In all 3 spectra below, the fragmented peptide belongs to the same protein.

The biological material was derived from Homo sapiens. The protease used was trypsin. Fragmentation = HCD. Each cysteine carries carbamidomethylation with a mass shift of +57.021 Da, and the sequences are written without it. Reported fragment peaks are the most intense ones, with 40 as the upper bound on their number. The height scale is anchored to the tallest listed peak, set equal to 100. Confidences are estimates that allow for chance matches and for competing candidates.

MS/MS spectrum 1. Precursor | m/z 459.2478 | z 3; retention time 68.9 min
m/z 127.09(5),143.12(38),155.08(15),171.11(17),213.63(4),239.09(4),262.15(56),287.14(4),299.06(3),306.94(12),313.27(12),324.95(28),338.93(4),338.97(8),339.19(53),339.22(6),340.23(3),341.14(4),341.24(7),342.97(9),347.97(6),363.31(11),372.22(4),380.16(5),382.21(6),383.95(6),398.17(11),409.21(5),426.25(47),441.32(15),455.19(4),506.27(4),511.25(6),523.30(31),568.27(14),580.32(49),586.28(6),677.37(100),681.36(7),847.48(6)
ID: GLEGTAGLPGPPGPR
Confidence: 99%
Fragment ions: 127.09 int. PG-CO, 143.12 a2, 155.08 int. PG, 171.11 b2, 213.63 y4^2, 262.15 y5^2, 287.14 int. GTAG, 339.19 y7^2, 409.21 y4-NH3, 426.25 y4, 506.27 y5-NH3, 511.25 b6-H2O, 523.30 y5, 568.27 b7-H2O, 580.32 y6, 586.28 b7, 677.37 y7, 681.36 b8-H2O, 847.48 y9

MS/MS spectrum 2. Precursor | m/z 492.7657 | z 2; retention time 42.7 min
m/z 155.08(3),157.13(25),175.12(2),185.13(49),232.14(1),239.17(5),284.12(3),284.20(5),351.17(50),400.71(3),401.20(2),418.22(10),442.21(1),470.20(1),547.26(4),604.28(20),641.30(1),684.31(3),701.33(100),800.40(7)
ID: ALVPGEWGR
Confidence: 99%
Fragment ions: 155.08 int. PG, 157.13 a2, 175.12 y1, 185.13 b2, 232.14 y2, 284.12 int. PGE, 284.20 b3, 351.17 y6^2, 400.71 y7^2, 418.22 y3, 470.20 int. PGEW, 547.26 y4, 604.28 y5, 684.31 y6-NH3, 701.33 y6, 800.40 y7

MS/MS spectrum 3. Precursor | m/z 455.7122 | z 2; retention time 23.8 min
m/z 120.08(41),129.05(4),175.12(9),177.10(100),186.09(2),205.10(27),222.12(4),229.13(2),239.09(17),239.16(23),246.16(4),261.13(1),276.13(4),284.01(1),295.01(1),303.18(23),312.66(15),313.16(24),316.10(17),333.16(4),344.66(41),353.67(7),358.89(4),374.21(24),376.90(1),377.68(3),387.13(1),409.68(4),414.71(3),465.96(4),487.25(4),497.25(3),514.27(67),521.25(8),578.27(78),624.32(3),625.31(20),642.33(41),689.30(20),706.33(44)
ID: GFQGM(ox)AGAR
Confidence: 99%
Fragment ions: 120.08 imm F, 175.12 y1, 177.10 a2, 186.09 int. QG, 205.10 b2, 229.13 y2-NH3, 246.16 y2, 261.13 y5^2, 276.13 int. FQ, 303.18 y3, 333.16 b3, 353.67 y7^2, 374.21 y4, 514.27 y6-CH4SO, 521.25 y5, 578.27 y6, 642.33 y7-CH4SO, 689.30 y7-NH3, 706.33 y7

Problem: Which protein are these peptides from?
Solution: Collagen alpha-1(XX) chain (COL20A1, Q9P218).

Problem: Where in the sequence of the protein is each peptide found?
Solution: GLEGTAGLPGPPGPR (1138-1152), GFQGMAGAR (1153-1161), ALVPGEWGR (1244-1252).

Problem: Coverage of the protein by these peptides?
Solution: Together they cover 33 out of 1284 residues (3%).